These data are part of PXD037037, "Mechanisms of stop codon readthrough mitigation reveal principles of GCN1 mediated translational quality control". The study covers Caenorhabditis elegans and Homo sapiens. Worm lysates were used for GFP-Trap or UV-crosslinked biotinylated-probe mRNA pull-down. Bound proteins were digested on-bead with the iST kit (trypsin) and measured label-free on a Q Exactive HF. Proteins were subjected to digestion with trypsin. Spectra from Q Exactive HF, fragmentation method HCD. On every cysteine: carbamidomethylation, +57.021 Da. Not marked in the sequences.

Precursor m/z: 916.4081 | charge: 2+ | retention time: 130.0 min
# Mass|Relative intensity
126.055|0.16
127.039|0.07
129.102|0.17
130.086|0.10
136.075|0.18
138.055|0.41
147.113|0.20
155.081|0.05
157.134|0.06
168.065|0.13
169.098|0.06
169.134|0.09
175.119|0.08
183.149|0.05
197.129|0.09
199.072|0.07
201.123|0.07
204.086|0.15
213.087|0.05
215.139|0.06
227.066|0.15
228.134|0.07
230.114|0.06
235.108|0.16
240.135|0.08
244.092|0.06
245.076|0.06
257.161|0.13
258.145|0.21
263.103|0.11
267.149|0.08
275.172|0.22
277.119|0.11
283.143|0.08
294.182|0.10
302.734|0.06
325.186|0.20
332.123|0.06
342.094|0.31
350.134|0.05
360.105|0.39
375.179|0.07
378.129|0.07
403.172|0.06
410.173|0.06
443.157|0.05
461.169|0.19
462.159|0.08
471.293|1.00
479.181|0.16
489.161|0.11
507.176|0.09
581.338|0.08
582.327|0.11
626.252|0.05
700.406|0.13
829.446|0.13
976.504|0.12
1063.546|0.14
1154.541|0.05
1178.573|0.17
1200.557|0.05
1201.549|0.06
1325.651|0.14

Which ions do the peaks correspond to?
y1 +K 147.113, y2 +Q 275.172, y4 +PV 471.293, y6 +TQ 700.406, y7 +E 829.446, y8 +F 976.504, y9 +S 1063.546, y10 +D 1178.573, y11 +F 1325.651, b2 +ED 245.076, b3 +D 360.105, b4 +F 507.176, y1-H2O 129.102, y1-NH3 130.086, y2-H2O 257.161, y2-NH3 258.145, y5-NH3 582.327, b2-H2O 227.066, b3-H2O 342.094, b4-H2O 489.161, a4 479.181, int. PV-CO 169.134, int. PV 197.129, int. VQ 228.134, int. TQ 230.114, int. SF 235.108, int. DF 263.103, int. FE 277.119, int. QPV 325.186, int. FDS-H2O 332.123, int. FDS 350.134, int. DDF 378.129, int. DFF 410.173

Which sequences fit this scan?
EDDFFDSFETQPVQK
Confidence in the match: 0.99

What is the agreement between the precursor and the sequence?
With a calculated m/z of 916.4047, the error comes to +3.7 ppm.

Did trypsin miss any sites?
It has none.

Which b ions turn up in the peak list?
b2, b3 and b4.

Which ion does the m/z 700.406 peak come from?
The peak at m/z 700.406 is the ion y6, which here means the last 6 residues (TQPVQK), charge 1+.